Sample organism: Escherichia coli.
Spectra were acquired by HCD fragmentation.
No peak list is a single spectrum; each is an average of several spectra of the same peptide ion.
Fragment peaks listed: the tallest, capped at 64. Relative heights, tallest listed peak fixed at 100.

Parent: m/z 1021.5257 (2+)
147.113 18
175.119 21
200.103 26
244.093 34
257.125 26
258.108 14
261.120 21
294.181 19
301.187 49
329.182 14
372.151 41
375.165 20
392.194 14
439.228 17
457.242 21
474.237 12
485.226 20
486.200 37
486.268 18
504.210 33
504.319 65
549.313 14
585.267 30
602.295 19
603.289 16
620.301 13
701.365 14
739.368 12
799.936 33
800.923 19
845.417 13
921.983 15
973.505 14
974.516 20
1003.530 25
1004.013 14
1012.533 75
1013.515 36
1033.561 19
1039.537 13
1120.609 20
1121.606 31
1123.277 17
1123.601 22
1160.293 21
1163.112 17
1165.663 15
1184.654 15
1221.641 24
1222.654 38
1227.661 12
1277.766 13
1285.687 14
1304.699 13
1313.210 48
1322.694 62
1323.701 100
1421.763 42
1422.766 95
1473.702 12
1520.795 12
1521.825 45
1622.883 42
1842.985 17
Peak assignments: 147.113 is y1; 294.181 is y2; 504.319 is y4; 1121.606 is y10; 1222.654 is y11; 1323.701 is y12; 1422.766 is y13; 1521.825 is y14; 1622.883 is y15; 1842.985 is y17; 921.983 is y17 2+; 200.103 is b2; 257.125 is b3; 620.301 is b6; 504.210 is b5-NH3; 602.295 is b6-H2O; 603.289 is b6-NH3; 701.365 is b7-H2O; 1012.533 is precursor-H2O 2+
Top hit: QAGYTVVTTSSEQ(+0.98)GKPLFK (prob. 99%)
Formula: C91H144N22O31 | Share of listed intensity explained: 41% | Source protein: Uncharacterized tRNA/rRNA methyltransferase YfiF (yfiF, P0AGJ5) | Position in protein: 267-285 | Species: Escherichia coli | Residues the ladder does not order: Q1-A2, S10-K15, P16-L17